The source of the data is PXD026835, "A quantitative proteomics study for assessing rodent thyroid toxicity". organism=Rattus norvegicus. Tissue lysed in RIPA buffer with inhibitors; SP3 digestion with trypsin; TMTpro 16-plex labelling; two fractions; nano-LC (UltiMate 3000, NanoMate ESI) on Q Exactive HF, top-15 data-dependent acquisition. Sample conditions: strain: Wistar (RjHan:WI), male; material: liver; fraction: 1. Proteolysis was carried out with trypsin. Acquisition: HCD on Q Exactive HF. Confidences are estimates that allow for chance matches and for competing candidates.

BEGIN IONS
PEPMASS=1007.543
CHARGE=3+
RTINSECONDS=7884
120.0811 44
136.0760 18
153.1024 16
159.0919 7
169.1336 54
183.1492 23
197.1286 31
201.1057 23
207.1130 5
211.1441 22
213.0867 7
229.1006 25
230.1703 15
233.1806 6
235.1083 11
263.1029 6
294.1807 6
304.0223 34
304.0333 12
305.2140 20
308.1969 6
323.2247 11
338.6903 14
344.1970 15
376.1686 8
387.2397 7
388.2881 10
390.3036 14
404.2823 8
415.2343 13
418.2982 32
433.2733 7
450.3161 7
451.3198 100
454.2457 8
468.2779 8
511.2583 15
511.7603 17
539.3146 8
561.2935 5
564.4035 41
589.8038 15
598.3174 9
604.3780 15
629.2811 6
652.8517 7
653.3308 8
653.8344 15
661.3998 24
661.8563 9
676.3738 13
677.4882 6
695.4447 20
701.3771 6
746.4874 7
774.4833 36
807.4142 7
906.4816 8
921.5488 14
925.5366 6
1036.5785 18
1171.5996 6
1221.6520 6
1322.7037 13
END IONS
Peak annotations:
451.3198  y1 +K[TMTpro]
564.4035  y2 +I
695.4447  y3 +M
925.5366  y5 +TE
1171.5996  y7 +MD
418.2982  b1 +[TMTpro]-I
604.3780  b2 +W
661.3998  b3 +G
774.4833  b4 +L
921.5488  b5 +F
1036.5785  b6 +D
1221.6520  b8 +GQ
1322.7037  b9 +T
390.3036  a1
746.4874  a4
344.1970  int. PVF
415.2343  int. PVFA
120.0811  immonium F
159.0919  immonium W
305.2140  tag ion
Matches: {"[TMTpro]-IWGLFDGQTPVFAIMDTEMIK[TMTpro]": 0.99}
Explained intensity: 44%; Cleavages seen: 13 of 20; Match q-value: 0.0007; Stretches of unproven order: G7-Q8, P10-I14, M15-D16, T17-E18